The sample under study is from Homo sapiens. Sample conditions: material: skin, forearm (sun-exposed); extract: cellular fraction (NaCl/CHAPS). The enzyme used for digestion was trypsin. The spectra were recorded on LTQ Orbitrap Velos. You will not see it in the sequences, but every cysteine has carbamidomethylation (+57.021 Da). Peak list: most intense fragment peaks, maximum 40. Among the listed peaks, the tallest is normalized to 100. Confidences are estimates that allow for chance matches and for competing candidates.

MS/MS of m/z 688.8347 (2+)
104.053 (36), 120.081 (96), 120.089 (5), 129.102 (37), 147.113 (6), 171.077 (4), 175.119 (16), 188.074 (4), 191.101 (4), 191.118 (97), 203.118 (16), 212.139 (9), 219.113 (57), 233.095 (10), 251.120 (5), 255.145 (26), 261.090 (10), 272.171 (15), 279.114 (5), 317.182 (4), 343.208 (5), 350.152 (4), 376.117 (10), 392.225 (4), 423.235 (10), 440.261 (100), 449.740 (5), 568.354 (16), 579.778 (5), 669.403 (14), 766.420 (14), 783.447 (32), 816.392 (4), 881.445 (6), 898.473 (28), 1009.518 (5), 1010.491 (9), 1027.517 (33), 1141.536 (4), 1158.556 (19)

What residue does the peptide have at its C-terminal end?
Arginine, written R.

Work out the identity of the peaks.
* 440.261 = y4
* 191.118 = a2
* 120.081 = immonium F
* 219.113 = b2
* 104.053 = immonium M
* 1027.517 = y9
* 783.447 = y7
* 898.473 = y8
* 255.145 = y2-NH3
* 1158.556 = y10
* 568.354 = y5
* 175.119 = y1
* 272.171 = y2
* 669.403 = y6
* 766.420 = y7-NH3
* 261.090 = int(ME)
* 233.095 = int(ME-CO)
* 376.117 = int(MED)
* 423.235 = y4-NH3
* 1010.491 = y9-NH3
* 881.445 = y8-NH3
* 251.120 = int(FM-CO)
* 343.208 = y3
* 579.778 = y10^2+
* 449.740 = y8^2+
* 279.114 = int(FM)
* 392.225 = y7^2+
* 1141.536 = y10-NH3
* 350.152 = b3

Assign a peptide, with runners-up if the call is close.
AFMEDNTKPAPR (0.99)

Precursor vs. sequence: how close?
By calculation the m/z is 688.8350, which means an error of -0.4 ppm.